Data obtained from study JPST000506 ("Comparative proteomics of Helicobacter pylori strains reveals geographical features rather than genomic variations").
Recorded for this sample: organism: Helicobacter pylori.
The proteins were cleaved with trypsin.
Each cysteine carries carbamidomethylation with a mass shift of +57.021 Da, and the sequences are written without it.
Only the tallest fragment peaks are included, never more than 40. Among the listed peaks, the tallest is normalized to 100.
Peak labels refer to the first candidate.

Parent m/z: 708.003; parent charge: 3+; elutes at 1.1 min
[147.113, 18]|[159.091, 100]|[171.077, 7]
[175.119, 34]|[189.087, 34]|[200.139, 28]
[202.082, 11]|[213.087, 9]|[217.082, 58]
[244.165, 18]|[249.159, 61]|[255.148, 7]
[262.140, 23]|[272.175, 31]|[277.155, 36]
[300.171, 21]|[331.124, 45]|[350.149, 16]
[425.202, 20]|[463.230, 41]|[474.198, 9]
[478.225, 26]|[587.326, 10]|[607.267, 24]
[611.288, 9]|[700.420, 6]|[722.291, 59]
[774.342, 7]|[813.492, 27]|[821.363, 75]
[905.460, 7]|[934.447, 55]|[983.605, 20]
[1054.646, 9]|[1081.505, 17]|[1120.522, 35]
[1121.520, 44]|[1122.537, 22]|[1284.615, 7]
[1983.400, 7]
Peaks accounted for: 147.113 = y1, 262.140 = y2, 425.202 = y3, 611.288 = y4, 774.342 = y5, 1081.505 = y8, 217.082 = b2, 331.124 = b3, 189.087 = a2, 463.230 = int IYW, 159.091 = imm W
ID: SENLPDANSLGHIYWYDK (90%)
Backbone bonds with an ion: 8 of 17
Measured neutral mass: 2120.987 Da
Order taken from the database: S1-E2, L4-L10, G11-I13